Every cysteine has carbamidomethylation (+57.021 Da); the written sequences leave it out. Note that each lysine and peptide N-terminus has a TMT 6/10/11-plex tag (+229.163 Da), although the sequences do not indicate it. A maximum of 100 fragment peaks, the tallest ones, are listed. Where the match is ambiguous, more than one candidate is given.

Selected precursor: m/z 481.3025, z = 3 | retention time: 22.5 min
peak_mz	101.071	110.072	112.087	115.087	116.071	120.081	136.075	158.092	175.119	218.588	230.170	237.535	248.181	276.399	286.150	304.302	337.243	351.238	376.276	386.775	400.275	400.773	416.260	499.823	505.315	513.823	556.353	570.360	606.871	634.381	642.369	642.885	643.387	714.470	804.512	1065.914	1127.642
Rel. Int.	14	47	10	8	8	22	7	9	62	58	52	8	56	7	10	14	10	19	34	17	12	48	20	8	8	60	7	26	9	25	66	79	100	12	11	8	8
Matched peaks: 175.12 = y1, 416.26 = y3, 642.37 = y5, 351.24 = b2 2+, 400.77 = b3 2+, 513.82 = b5 2+, 570.36 = b6 2+, 634.38 = b7 2+, 158.09 = y1-NH3, 286.15 = y2-NH3, 505.32 = b5-NH3 2+, 101.07 = immonium Q, 112.09 = immonium R-NH3, 230.17 = tag ion
Best hit: NKVPELQR
Certainty: strong, 95%
Chemical formula: C58[13C]8H114N16[15N]2O17
Mass error: +2.7 ppm
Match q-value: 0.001
Neutral mass: 1440.886 Da
Stretches of unproven order: N1-K2, P4-E5

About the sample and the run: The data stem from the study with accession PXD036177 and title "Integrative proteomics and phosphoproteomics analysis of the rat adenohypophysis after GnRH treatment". Sample origin: Rattus norvegicus. Experimental condition: material: adenohypophysis; multiplexed conditions: negative control and GnRH (gonadorelin) treated. The protein sample was treated with trypsin for digestion. Precursors were fragmented using HCD; instrument: Q Exactive HF.